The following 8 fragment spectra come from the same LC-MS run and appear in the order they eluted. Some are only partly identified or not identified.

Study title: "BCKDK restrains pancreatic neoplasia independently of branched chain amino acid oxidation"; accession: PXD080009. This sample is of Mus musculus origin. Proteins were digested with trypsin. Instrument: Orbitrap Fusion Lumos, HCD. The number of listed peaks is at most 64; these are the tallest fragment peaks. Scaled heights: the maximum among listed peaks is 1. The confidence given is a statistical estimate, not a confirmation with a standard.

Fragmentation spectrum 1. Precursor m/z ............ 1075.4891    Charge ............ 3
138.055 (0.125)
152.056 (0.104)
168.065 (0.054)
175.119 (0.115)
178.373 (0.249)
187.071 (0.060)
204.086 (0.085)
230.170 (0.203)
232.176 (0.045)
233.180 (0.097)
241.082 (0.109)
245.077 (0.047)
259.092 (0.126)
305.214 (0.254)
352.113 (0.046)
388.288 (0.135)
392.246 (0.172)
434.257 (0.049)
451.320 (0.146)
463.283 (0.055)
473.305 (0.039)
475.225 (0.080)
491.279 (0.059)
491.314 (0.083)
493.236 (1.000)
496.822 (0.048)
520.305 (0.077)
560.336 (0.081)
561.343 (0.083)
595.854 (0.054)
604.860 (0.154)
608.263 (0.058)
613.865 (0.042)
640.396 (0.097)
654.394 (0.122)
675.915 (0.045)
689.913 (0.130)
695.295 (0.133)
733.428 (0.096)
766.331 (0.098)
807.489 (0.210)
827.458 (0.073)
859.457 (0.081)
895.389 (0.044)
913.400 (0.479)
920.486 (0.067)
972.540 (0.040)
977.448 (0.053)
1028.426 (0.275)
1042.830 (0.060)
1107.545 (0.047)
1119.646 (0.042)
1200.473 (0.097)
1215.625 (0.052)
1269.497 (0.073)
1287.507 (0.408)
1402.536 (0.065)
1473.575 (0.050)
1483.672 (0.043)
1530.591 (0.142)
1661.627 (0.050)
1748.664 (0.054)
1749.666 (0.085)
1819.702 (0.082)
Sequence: [TMTpro]-SVS[Phospho]K[TMTpro]ESVASMGADSGDDFASDGSSSR
Confidence: 0.98
Assignments: y1 at 175.12 | AD internal at 187.07 | cleaved tag at 305.21 | b1 at 392.25 | b2-H2O at 473.31 | y5-H2O at 475.23 | b2 at 491.31 | y5 at 493.24 | b4-H3PO4^2 at 496.82 | b3-H3PO4 at 560.34 | b5-H3PO4^2 at 561.34 | b6-H3PO4^2 at 604.86 | y6 at 608.26 | b7-H3PO4^2 at 654.39 | b8-H3PO4^2 at 689.91 | y7 at 695.30 | b9-H3PO4^2 at 733.43 | y8 at 766.33 | b11-H3PO4^2 at 827.46 | y9-H2O at 895.39 | y9 at 913.40 | b13-H3PO4^2 at 920.49 | y10 at 1028.43 | precursor-H3PO4^3 at 1042.83 | b17-H3PO4^2 at 1107.55 | y12 at 1200.47 | y13-H2O at 1269.50 | y13 at 1287.51 | y14 at 1402.54 | y15 at 1473.58 | y16 at 1530.59 | y17 at 1661.63 | y18 at 1748.66 | y18 isotope at 1749.67 | y19 at 1819.70

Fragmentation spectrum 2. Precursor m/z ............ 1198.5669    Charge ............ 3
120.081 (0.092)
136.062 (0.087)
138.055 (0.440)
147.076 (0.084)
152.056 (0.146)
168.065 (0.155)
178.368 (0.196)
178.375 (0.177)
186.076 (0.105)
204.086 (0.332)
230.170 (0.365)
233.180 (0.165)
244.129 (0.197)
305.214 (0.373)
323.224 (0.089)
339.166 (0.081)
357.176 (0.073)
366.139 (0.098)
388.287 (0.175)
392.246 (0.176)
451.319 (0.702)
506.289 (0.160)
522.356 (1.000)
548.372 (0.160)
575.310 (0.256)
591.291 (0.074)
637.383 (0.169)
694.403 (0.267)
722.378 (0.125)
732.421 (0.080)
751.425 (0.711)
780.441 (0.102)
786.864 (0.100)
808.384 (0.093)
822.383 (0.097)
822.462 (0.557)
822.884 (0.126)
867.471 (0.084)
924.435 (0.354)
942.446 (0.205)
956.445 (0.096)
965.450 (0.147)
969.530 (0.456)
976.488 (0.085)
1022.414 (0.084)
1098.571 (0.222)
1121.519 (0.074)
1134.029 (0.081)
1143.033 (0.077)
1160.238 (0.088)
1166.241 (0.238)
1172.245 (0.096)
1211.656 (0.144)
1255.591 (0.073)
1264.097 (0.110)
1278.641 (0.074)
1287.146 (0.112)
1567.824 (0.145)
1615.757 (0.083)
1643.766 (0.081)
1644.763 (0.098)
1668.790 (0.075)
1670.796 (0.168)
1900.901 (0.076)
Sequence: [TMTpro]-SNS[Phospho]FSDEREFSAPSTPTGTLEFAGGDAK[TMTpro]
Confidence: 0.80
Alternatives: [TMTpro]-SNSFS[Phospho]DEREFSAPSTPTGTLEFAGGDAK[TMTpro] (0.10); [TMTpro]-SNSFSDEREFS[Phospho]APSTPTGTLEFAGGDAK[TMTpro] (0.05)
The site of the modification is ambiguous.
Assignments under the best match: imm F at 120.08 | cleaved tag at 305.21 | APST internal at 357.18 | b1 at 392.25 | y1 at 451.32 | b2 at 506.29 | y2 at 522.36 | b3-H3PO4 at 575.31 | y3 at 637.38 | y4 at 694.40 | b4-H3PO4 at 722.38 | y5 at 751.43 | b11-H3PO4^2 at 786.86 | b12-H3PO4^2 at 822.38 | y6 at 822.46 | b12-H3PO4^2 isotope at 822.88 | b6-H3PO4 at 924.44 | y7 at 969.53 | b6 at 1022.41 | y8 at 1098.57 | b19-H3PO4^2 at 1143.03 | y9 at 1211.66 | b21-H3PO4^2 at 1264.10 | y13 at 1567.82 | b12-H3PO4 at 1643.77 | b12-H3PO4 isotope at 1644.76

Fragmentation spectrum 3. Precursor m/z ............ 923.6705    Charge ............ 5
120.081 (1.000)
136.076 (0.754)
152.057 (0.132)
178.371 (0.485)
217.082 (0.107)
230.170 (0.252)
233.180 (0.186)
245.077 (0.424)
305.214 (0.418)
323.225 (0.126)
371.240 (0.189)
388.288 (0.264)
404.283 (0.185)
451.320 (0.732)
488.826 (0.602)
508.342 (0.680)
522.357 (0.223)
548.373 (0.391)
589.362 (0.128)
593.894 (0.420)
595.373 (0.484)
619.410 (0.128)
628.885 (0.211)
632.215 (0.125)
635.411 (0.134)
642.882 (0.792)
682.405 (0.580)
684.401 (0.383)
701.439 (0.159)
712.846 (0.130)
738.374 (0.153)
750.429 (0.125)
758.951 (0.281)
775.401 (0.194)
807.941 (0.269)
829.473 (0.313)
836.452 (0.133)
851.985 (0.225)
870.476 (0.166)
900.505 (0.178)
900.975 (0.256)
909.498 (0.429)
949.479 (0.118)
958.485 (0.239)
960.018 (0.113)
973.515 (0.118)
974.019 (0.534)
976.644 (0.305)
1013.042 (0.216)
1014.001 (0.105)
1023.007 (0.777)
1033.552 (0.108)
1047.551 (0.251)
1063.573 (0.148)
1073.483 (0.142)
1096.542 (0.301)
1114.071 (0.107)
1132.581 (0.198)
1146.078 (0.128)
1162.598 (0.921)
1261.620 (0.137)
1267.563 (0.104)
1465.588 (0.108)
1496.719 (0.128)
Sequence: [TMTpro]-VK[TMTpro]AS[Phospho]PITNDGEDEFVPSDGLDK[TMTpro]DEYAFSSGK[TMTpro]
Confidence: 0.99
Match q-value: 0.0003
Assignments: imm F at 120.08 | imm Y at 136.08 | ED-CO internal at 217.08 | ED internal at 245.08 | cleaved tag at 305.21 | b1 at 404.28 | y1 at 451.32 | b4-H3PO4^2 at 488.83 | y2 at 508.34 | b6-H3PO4^2 at 593.89 | y3 at 595.37 | b6^2 at 642.88 | y4 at 682.41 | b7-H2O^2 at 684.40 | b8-H3PO4^2 at 701.44 | b8^2 at 750.43 | b9-H3PO4^2 at 758.95 | y16^3 at 775.40 | b9^2 at 807.94 | y5 at 829.47 | b10^2 at 836.45 | b11-H3PO4^2 at 851.99 | y10^2 at 870.48 | y6 at 900.51 | b11^2 at 900.98 | b12-H3PO4^2 at 909.50 | b12-H2O^2 at 949.48 | b12^2 at 958.49 | b13-H3PO4^2 at 974.02 | b4-H3PO4 at 976.64 | y13^2 at 1013.04 | b13-H2O^2 at 1014.00 | b13^2 at 1023.01 | b14-H3PO4^2 at 1047.55 | y7 at 1063.57 | b14^2 at 1096.54 | y15^2 at 1114.07 | b15^2 at 1146.08 | y16^2 at 1162.60

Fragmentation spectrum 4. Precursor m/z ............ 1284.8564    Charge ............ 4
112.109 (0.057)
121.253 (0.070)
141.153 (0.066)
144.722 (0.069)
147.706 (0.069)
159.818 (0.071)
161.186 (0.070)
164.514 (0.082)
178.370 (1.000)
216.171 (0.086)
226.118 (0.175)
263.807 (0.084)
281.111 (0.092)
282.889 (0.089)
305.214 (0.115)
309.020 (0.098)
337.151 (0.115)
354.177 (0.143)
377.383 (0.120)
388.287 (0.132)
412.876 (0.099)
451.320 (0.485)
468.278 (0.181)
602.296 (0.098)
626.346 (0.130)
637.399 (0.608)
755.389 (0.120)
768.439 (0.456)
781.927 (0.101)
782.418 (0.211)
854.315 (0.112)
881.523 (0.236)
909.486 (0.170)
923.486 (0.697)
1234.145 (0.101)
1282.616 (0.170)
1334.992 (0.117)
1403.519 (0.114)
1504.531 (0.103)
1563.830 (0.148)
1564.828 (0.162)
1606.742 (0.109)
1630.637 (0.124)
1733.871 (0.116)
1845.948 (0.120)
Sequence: [TMTpro]-YGTELNQGDMK[TMTpro]PPSYDS[Phospho]DEGNETEVQPQQNSQLMWK[TMTpro]
Confidence: 0.35
Alternatives: [TMTpro]-YGTELNQGDMK[TMTpro]PPS[Phospho]YDSDEGNETEVQPQQNSQLMWK[TMTpro] (0.35); [TMTpro]-YGTELNQGDMK[TMTpro]PPSYDSDEGNET[Phospho]EVQPQQNSQLMWK[TMTpro] (0.15)
The site of the modification is ambiguous.
Assignments under the best match: QP internal at 226.12 | cleaved tag at 305.21 | QPQ internal at 354.18 | y1 at 451.32 | b1 at 468.28 | b3 at 626.35 | y2 at 637.40 | b4 at 755.39 | y3 at 768.44 | y10^2 at 782.42 | y4 at 881.52 | b11^2 at 923.49 | b9 at 1282.62 | y10 at 1563.83 | y10 isotope at 1564.83

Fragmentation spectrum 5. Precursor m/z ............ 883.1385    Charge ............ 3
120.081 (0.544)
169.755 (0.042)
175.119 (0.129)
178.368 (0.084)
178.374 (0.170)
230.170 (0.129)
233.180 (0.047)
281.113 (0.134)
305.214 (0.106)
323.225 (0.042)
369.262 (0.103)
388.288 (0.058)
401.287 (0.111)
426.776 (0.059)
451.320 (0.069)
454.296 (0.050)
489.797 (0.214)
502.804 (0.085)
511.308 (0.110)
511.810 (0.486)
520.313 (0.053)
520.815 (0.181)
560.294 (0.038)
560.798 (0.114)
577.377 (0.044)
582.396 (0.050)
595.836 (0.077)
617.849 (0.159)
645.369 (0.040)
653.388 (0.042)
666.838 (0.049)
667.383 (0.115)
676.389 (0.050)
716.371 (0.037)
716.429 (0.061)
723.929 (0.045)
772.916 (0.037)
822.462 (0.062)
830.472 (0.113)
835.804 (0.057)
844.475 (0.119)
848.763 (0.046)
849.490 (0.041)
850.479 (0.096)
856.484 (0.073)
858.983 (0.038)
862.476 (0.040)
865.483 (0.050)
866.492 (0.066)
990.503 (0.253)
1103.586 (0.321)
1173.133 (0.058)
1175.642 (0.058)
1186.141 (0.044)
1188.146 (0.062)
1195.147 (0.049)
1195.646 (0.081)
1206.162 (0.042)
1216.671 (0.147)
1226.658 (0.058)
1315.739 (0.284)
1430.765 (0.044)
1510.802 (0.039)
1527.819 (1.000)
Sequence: [TMTpro]-K[TMTpro]TS[Phospho]DPDVILC[Carbamidomethyl]NSVELIR
Confidence: 0.75
Alternatives: [TMTpro]-K[TMTpro]T[Phospho]SDPDVILC[Carbamidomethyl]NSVELIR (0.25)
The site of the modification is ambiguous.
Assignments under the best match: y1 at 175.12 | cleaved tag at 305.21 | b1^2 at 369.26 | y3 at 401.29 | b3-H3PO4^2 at 454.30 | b4-H3PO4^2 at 511.81 | b4^2 at 560.80 | b6-H3PO4^2 at 617.85 | b6^2 at 666.84 | b7-H3PO4^2 at 667.38 | b7^2 at 716.37 | y6 at 716.43 | b8-H3PO4^2 at 723.93 | b8^2 at 772.92 | y7 at 830.47 | precursor-H3PO4^3 at 850.48 | y8 at 990.50 | y9 at 1103.59 | y10 at 1216.67 | y11 at 1315.74 | y12 at 1430.77 | y13-NH3 at 1510.80 | y13 at 1527.82

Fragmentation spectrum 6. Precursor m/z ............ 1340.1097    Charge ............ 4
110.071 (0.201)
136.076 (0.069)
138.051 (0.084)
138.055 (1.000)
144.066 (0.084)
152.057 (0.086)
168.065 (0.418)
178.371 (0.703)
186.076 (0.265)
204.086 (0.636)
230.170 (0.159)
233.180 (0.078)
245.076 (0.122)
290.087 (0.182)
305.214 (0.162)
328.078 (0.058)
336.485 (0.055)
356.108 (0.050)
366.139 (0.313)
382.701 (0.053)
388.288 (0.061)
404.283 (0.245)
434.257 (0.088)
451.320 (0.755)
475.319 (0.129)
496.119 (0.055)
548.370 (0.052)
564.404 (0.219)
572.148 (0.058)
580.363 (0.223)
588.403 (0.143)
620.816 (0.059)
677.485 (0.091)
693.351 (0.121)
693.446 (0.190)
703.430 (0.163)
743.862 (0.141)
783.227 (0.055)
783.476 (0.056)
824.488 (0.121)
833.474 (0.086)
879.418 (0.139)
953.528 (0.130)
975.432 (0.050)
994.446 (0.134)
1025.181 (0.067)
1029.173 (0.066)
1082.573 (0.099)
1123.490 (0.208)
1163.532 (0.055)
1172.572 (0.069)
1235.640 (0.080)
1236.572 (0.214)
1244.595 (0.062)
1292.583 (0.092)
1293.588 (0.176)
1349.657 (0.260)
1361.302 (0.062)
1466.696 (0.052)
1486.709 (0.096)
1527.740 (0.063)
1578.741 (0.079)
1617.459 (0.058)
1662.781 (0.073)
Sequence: [TMTpro]-EMQADDELLHPVGPDDK[TMTpro]ITETEEDS[Phospho]DFTFS[Phospho]DEEMLEK[TMTpro]
Confidence: 0.15
Alternatives: [TMTpro]-EMQADDELLHPVGPDDK[TMTpro]IT[Phospho]ETEEDS[Phospho]DFTFSDEEMLEK[TMTpro] (0.10); [TMTpro]-EMQADDELLHPVGPDDK[TMTpro]IT[Phospho]ETEEDSDFTFS[Phospho]DEEMLEK[TMTpro] (0.10); [TMTpro]-EMQADDELLHPVGPDDK[TMTpro]ITETEEDSDFT[Phospho]FS[Phospho]DEEMLEK[TMTpro] (0.10)
The site of the modification is ambiguous.
Assignments under the best match: imm H at 110.07 | cleaved tag at 305.21 | b1 at 434.26 | y1 at 451.32 | y2 at 580.36 | b3 at 693.35 | y3 at 693.45 | b10^2 at 743.86 | y4 at 824.49 | b5 at 879.42 | y5 at 953.53 | b6 at 994.45 | y6 at 1082.57 | b7 at 1123.49 | b8 at 1236.57 | b9 at 1349.66 | b10 at 1486.71

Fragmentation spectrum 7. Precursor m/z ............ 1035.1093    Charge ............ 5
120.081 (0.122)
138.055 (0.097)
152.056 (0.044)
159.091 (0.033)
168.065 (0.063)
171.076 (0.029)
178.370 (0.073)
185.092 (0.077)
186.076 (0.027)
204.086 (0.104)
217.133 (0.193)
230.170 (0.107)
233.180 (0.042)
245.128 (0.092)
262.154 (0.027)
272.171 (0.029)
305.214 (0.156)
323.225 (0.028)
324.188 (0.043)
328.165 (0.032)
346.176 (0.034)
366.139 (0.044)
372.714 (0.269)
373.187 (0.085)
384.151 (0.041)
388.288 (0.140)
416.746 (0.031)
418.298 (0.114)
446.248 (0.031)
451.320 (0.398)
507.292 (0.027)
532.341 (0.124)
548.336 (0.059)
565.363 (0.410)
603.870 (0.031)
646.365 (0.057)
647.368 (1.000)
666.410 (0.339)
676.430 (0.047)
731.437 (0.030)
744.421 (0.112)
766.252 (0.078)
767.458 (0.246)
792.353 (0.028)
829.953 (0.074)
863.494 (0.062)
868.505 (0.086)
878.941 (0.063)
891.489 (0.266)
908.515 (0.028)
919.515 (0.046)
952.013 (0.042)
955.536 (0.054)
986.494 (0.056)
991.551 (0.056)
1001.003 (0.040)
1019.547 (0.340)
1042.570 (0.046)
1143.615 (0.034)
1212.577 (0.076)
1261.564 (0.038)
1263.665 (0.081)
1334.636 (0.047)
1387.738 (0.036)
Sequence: [TMTpro]-LNDPFQPFPGNDS[Phospho]PK[TMTpro]EK[TMTpro]DPDMFC[Carbamidomethyl]DPFTSSTTTNK[TMTpro]
Confidence: 0.90
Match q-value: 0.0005
Assignments: imm F at 120.08 | PF-CO internal at 217.13 | PF internal at 245.13 | cleaved tag at 305.21 | PFT-H2O internal at 328.17 | PFT internal at 346.18 | PFQ internal at 373.19 | PGND internal at 384.15 | b1 at 418.30 | y1 at 451.32 | b2 at 532.34 | y2-NH3 at 548.34 | y2 at 565.36 | b3 at 647.37 | y3 at 666.41 | b4 at 744.42 | PDMFC[Carbamidomethyl]D internal at 766.25 | y4 at 767.46 | a5 at 863.49 | y5 at 868.51 | b5 at 891.49 | y6 at 955.54 | a6 at 991.55 | b6 at 1019.55 | y7 at 1042.57 | y8 at 1143.62 | b8 at 1263.67 | y10 at 1387.74

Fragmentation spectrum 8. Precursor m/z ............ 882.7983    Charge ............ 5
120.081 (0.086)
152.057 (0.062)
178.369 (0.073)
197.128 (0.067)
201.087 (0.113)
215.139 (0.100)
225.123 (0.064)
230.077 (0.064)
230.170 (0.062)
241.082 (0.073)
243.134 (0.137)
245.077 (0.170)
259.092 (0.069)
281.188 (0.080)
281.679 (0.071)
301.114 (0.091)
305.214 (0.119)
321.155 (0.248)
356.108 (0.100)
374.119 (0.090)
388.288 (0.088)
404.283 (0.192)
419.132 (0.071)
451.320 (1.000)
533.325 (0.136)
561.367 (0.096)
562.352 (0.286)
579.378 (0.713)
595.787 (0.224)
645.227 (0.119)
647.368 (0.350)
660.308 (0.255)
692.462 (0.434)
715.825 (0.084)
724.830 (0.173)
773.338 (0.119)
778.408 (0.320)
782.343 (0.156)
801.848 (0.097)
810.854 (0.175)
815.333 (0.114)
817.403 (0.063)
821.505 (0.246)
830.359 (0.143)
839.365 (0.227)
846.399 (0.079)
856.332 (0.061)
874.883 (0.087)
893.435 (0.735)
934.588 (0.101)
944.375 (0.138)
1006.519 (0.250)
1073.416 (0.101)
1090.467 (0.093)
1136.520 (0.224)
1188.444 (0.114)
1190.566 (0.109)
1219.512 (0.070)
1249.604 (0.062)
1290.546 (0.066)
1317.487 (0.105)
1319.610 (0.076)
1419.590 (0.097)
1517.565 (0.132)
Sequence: [TMTpro]-VENMDIS[Phospho]DEEDGGALPPGS[Phospho]PEGLEEDEAELELQK[TMTpro]
Confidence: 0.90
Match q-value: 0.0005
Assignments: EA internal at 201.09 | LE-CO internal at 215.14 | LE-H2O internal at 225.12 | DGG internal at 230.08 | EE-H2O internal at 241.08 | LE internal at 243.13 | DE internal at 245.08 | EE internal at 259.09 | y2-NH3^2 at 281.68 | DGGA internal at 301.11 | cleaved tag at 305.21 | DEE-H2O internal at 356.11 | DEE internal at 374.12 | b1 at 404.28 | PPGS[Phospho] internal at 419.13 | y1 at 451.32 | b2 at 533.33 | y2-H2O at 561.37 | y2-NH3 at 562.35 | y2 at 579.38 | PPGS[Phospho]PE internal at 645.23 | b3 at 647.37 | y3 at 692.46 | b4 at 778.41 | y4 at 821.51 | b5 at 893.44 | y5 at 934.59 | b6 at 1006.52 | b8-H3PO4 at 1190.57 | b9-H3PO4 at 1319.61